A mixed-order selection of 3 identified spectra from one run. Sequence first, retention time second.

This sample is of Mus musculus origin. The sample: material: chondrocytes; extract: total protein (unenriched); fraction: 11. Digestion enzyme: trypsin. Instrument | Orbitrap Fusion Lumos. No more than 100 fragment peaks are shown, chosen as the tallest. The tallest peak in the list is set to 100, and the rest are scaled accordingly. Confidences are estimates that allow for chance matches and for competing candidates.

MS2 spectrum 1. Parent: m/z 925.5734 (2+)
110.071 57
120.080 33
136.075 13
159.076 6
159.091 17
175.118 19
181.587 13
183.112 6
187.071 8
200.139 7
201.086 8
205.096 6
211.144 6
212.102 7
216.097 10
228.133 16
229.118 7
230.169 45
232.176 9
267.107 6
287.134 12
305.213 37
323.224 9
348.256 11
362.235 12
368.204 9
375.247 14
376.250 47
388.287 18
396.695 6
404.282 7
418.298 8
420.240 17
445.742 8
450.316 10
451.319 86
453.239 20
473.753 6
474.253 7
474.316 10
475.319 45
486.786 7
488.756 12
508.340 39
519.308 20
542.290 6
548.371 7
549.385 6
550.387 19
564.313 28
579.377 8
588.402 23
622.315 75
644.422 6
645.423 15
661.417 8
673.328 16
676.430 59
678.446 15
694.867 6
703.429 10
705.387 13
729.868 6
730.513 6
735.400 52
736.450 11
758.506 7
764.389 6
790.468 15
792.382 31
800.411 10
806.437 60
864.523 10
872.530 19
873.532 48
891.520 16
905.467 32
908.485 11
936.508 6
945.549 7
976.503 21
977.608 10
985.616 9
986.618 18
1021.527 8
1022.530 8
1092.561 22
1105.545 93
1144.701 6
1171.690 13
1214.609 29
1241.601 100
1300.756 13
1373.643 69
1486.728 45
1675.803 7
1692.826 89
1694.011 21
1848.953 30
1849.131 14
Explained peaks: y1 +K(+304.21) 451.319 | y2 +V 550.387 | y3 +Q 678.446 | y4 +W 864.523 | y5 +L 977.608 | b1 +(+304.21)-A 376.250 | b2 +V 475.319 | b3 +L 588.402 | b4 +G 645.423 | b5 +L 758.506 | b6 +D 873.532 | b7 +L 986.618 | b9 +WQ 1300.756 | y3-NH3 661.417 | a1 348.256 | a5 730.513 | imm(W) 159.091 | cleaved tag 305.213
Likeliest peptide: (+304.21)-AVLGLDLWQVK(+304.21), almost certain, 99%
RT (min): 118.1

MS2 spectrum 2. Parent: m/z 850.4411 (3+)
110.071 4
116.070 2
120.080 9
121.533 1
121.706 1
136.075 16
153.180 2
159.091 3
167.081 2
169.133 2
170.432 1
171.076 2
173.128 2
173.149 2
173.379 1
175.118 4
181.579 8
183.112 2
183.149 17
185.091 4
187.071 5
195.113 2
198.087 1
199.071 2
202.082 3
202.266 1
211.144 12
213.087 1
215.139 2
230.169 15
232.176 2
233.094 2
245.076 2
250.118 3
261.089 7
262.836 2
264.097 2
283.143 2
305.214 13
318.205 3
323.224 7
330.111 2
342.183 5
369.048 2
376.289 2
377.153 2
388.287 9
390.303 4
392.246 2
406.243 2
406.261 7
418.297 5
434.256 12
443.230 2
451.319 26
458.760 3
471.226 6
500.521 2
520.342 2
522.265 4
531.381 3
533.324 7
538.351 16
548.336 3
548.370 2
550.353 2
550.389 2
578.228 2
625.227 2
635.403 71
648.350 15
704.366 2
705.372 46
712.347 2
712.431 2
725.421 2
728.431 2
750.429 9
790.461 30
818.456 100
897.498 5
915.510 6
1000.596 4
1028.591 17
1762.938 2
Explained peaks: y1 +K(+304.21) 451.319 | y2 +S 538.351 | y3 +P 635.403 | y3²⁺ 318.205 | y4 +D 750.429 | y5 +F 897.498 | b1 +(+304.21)-E 434.256 | b2 +V 533.324 | b3 +N(+0.98) 648.350 | b4 +G 705.372 | b5 +L 818.456 | b6 +P 915.510 | b7 +I 1028.591 | y2-H2O 520.342 | a1 406.261 | a5 790.461 | a7 1000.596 | internal PS-H2O 167.081 | internal LP-CO 183.149 | internal PS 185.091 | internal SN 202.082 | internal LP 211.144 | internal DP 213.087 | internal ME-CO 233.094 | internal ME 261.089 | internal PIM 342.183 | internal PIME 471.226 | imm(F) 120.080 | imm(Y) 136.075 | cleaved tag 305.214
Likeliest peptide: (+304.21)-EVN(+0.98)GLPIMESNYFDPSK(+304.21), almost certain, 99%
RT (min): 108.3

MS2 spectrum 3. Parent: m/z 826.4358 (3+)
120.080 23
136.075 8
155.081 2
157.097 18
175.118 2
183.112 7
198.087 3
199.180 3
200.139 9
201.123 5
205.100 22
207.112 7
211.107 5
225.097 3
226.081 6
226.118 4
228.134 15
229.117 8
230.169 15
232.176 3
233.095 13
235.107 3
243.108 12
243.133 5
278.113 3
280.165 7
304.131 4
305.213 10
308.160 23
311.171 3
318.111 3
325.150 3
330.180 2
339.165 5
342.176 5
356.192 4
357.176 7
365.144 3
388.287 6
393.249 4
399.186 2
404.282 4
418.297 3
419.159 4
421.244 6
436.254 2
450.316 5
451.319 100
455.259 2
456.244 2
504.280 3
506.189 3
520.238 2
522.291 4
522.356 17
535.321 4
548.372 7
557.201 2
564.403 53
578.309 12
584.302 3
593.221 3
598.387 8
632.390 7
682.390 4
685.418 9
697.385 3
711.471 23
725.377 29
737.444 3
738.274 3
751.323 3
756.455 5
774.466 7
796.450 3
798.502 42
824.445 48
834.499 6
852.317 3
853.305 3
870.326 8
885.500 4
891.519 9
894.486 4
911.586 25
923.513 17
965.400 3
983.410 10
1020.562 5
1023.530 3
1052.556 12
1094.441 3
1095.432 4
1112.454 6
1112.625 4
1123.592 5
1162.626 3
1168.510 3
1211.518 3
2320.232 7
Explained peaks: y1 +K(+304.21) 451.319 | y2 +L 564.403 | y3 +F 711.471 | y4 +S 798.502 | y5 +L 911.586 | b2 +TM 233.095 | b3 +A 304.131 | b4 +D 419.159 | b5 +S 506.189 | b6 +S 593.221 | b8 +YN 870.326 | b9 +L 983.410 | b10 +E 1112.454 | b11 +V 1211.518 | b7-H2O 738.274 | b8-H2O 852.317 | b8-NH3 853.305 | b9-H2O 965.400 | b10-H2O 1094.441 | b10-NH3 1095.432 | a2 205.100 | internal LS-H2O 183.112 | internal NL-CO 200.139 | internal LS 201.123 | internal SF-CO 207.112 | internal EV-H2O 211.107 | internal NL 228.134 | internal EV 229.117 | internal SF 235.107 | internal QN 243.108 | internal LE 243.133 | internal YN 278.113 | internal MAD 318.111 | internal NLE-H2O 339.165 | internal VQN 342.176 | internal QNI 356.192 | internal NLE 357.176 | internal SYN 365.144 | internal VQNI 455.259 | internal NLEV 456.244 | internal YNLE 520.238 | imm(F) 120.080 | imm(Y) 136.075 | cleaved tag 305.213
Likeliest peptide: TMADSSYNLEVQNILSFLK(+304.21), almost certain, 99%
RT (min): 129.1